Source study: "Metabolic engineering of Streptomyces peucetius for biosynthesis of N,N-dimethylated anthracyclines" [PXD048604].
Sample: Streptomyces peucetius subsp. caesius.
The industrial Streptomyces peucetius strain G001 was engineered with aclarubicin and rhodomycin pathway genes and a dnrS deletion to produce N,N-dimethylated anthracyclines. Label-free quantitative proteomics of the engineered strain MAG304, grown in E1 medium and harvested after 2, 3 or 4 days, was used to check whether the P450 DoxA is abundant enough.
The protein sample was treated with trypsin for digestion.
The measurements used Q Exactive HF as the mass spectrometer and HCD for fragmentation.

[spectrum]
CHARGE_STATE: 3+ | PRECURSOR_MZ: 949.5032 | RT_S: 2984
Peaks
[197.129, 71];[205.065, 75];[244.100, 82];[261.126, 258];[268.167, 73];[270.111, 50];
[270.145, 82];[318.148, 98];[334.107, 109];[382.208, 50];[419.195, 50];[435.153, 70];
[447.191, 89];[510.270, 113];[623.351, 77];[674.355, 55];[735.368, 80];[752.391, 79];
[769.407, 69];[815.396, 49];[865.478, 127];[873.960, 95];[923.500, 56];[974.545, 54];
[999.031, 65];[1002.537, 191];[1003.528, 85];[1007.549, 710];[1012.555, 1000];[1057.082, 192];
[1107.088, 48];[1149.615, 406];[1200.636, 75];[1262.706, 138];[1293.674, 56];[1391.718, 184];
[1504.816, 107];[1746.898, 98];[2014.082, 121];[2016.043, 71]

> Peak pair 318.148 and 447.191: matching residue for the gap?
Spacing 129.043 -> glutamate (E), residue mass 129.043.

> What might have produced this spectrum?
LM(ox)GETSVVPAVNQIELHPQLQQSGVR
Estimated confidence: 0.99

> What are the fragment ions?
y9 (1012.555); y18^2 (1007.549); y10 (1149.615); b2 (261.126); y19^2 (1057.082); y12 (1391.718); y11 (1262.706); y18 (2014.082); internal PAVNQ (510.270); internal M(ox)GE (334.107); y13 (1504.816); y15 (1746.898); b3 (318.148); y15^2 (873.960); b4 (447.191); y11-NH3^2 (623.351); y22^2 (1200.636); internal M(ox)G (205.065); internal VPA (268.167); b2-CH4SO (197.129); internal M(ox)GET (435.153); b8-CH4SO (769.407); y18-NH3^2 (999.031); y16^2 (923.500); y24^2 (1293.674); y6 (674.355); a4 (419.195); internal PAVN (382.208); b8-H2O (815.396)

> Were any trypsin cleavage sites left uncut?
It has none.